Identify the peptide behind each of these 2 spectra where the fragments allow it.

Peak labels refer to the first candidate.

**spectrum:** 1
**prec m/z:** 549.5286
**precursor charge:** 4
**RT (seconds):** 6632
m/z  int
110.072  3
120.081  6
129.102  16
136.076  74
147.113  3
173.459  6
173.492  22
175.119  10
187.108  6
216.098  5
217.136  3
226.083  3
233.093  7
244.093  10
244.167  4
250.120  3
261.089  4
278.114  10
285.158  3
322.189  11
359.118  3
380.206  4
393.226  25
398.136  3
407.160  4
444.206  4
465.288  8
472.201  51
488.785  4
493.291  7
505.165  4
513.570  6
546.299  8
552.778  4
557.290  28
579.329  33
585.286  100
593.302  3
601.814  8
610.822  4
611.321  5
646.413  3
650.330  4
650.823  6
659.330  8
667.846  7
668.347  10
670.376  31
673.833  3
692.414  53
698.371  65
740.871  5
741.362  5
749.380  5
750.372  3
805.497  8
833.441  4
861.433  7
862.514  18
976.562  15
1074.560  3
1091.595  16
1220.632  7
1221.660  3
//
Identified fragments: 120.08: immonium F; 136.08: immonium Y; 175.12: y1; 216.10: int(NE-CO); 226.08: int(NE-H2O); 244.09: int(NE); 250.12: int(YN-CO); 278.11: int(YN); 285.16: int(NGI); 322.19: y2; 393.23: y3; 407.16: int(YNE); 444.21: a4; 472.20: b4; 488.79: y8^2+; 546.30: y9^2+; 557.29: a5; 579.33: y4; 585.29: b5; 601.81: y10-H2O^2+; 610.82: y10^2+; 611.32: y10^2+ isotope; 659.33: y11-NH3^2+; 667.85: y11^2+; 668.35: y11^2+ isotope; 670.38: a6; 692.41: y5; 698.37: b6; 749.38: y12^2+; 805.50: y6; 833.44: a7; 861.43: b7; 862.51: y7; 976.56: y8; 1074.56: y9-NH3; 1091.60: y9; 1220.63: y10
First choice: RGPC(cm)IIYNEDNGIIK(cm)AFR
Confidence: moderate

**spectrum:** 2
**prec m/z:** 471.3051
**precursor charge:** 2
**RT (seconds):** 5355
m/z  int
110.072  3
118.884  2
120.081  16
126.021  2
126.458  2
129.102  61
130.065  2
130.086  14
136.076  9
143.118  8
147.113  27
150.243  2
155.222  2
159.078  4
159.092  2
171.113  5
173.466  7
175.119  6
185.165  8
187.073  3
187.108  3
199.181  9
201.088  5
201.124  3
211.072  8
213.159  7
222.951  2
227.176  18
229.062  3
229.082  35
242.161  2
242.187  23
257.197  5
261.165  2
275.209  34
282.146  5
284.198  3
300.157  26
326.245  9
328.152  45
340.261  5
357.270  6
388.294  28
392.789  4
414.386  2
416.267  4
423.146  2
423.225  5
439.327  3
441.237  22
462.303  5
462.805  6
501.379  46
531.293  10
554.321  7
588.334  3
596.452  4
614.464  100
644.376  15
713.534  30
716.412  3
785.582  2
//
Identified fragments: 129.10: y1-H2O; 130.09: y1-NH3; 143.12: int(AV-CO); 147.11: y1; 171.11: int(AV); 185.17: int(VL-CO); 199.18: int(LL-CO); 201.09: a2; 211.07: b2-H2O; 213.16: int(VL); 227.18: int(LL); 229.08: b2; 242.19: int(LK); 257.20: y2-H2O; 275.21: y2; 284.20: int(AVL); 300.16: a3; 326.25: int(VLL); 328.15: b3; 340.26: int(LLL); 357.27: y6^2+; 388.29: y3; 392.79: y7^2+; 423.23: b4-H2O; 439.33: int(VLLL); 441.24: b4; 462.30: precursor-H2O^2+; 462.81: precursor-H2O^2+ isotope; 501.38: y4; 554.32: b5; 614.46: y5; 713.53: y6
First choice: (fo)-EAVLLLKK
Confidence: high
Error: -0.1 ppm
Cleavages seen: 7 of 7
Protein's organism: Homo sapiens

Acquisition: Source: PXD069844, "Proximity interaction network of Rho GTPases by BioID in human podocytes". organism=Homo sapiens. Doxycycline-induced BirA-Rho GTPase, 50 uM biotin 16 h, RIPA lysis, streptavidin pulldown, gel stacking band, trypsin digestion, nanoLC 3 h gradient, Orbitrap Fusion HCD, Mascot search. Conditions of this sample: material: immortalized podocytes, streptavidin pulldown; treatment: BioID bait Cdc42; genotype: wild type. Proteins were cut into peptides with trypsin. The mass spectrometer was Orbitrap Fusion.